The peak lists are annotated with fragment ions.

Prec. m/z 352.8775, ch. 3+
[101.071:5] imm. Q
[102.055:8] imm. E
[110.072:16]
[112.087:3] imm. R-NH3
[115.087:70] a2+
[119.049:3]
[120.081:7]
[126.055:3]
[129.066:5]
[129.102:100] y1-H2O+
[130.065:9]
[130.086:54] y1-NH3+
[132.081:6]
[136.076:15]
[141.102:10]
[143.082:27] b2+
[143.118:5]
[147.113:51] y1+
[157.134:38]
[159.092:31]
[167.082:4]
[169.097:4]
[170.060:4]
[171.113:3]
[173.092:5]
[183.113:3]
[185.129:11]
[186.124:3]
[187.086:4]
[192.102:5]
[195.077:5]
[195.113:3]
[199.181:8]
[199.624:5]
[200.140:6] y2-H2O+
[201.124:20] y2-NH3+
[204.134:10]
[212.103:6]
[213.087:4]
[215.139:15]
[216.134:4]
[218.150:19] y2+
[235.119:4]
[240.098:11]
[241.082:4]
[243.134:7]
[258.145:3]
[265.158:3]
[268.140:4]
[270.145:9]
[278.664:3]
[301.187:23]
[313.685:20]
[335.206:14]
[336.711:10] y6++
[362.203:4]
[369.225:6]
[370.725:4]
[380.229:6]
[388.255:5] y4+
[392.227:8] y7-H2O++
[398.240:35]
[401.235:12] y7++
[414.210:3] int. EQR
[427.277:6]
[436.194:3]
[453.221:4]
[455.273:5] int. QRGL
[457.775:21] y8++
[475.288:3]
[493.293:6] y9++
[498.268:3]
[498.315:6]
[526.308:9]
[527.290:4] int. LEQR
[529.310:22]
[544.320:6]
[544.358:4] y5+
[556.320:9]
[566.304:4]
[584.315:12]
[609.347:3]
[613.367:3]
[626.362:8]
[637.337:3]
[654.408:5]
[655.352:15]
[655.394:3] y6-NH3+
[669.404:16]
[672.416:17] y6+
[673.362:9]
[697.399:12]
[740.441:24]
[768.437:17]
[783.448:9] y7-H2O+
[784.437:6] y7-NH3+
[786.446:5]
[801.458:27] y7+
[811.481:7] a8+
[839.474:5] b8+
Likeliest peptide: AALEQRGLAK (secure)
PTMs: none; Theoretical neutral mass: 1055.6087 Da; Bonds covered: 8 of 9; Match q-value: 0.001; Protein match: Apoptotic chromatin condensation inducer in the nucleus (Acin1, Q9JIX8); Location: 82-91; Measured neutral mass: 1055.611 Da

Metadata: The sample analysed here came from Mus musculus. Peptides were produced with trypsin as the protease. Dissociation method: HCD.